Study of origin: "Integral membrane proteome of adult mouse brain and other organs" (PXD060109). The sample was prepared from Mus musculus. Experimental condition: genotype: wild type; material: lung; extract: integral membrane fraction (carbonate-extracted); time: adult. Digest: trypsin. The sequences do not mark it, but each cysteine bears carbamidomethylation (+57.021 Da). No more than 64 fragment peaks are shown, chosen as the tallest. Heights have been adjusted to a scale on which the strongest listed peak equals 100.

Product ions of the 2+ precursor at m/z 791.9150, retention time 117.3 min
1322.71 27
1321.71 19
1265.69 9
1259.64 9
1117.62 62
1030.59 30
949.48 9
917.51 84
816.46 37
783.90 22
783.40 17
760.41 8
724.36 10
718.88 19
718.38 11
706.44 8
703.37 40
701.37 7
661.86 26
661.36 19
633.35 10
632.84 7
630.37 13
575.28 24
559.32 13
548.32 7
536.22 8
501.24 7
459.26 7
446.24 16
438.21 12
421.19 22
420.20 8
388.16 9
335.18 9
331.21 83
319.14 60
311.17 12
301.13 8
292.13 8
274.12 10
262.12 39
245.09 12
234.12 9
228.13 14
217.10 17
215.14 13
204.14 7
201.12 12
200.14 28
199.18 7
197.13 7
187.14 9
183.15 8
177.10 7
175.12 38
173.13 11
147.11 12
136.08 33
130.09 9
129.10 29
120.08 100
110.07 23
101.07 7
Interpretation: FNGFSITLKEDGVR
Match confidence: 99%
PTMs: none
Elemental formula: C71H111N19O22
Precursor mass error: +0.2 ppm
Explained intensity: 72%
Bond coverage: 12 of 13
Protein match: Solute carrier family 25 member 3 (Slc25a3, Q8VEM8)
Location: 99-112
Taxon: Mus musculus
Observed mass: 1581.815 Da
Specificity: one end was not made by the enzyme
Residues whose order the peaks leave open: G12-V13
Interpreted peaks:
| m/z | ion |
|---|---|
| 120.08 | imm. F |
| 173.13 | internal SI-CO |
| 175.12 | y1 |
| 187.14 | internal IT-CO |
| 197.13 | internal IT-H2O |
| 201.12 | internal SI |
| 215.14 | internal IT |
| 234.12 | a2 |
| 245.09 | b2-NH3 |
| 262.12 | b2 |
| 274.12 | internal GFS-H2O |
| 292.13 | internal GFS |
| 301.13 | b3-H2O |
| 319.14 | b3 |
| 331.21 | y3 |
| 446.24 | y4 |
| 459.26 | y8++ |
| 536.22 | b5-NH3 |
| 559.32 | y10++ |
| 575.28 | y5 |
| 632.84 | y11++ |
| 633.35 | y11++ M+1 |
| 661.36 | y12++ |
| 661.86 | y12++ M+1 |
| 703.37 | y6 |
| 718.38 | y13++ |
| 718.88 | y13++ M+1 |
| 783.40 | precursor-NH3++ |
| 783.90 | precursor-NH3++ M+1 |
| 816.46 | y7 |
| 917.51 | y8 |
| 1030.59 | y9 |
| 1117.62 | y10 |
| 1321.71 | y12 |
| 1322.71 | y12 M+1 |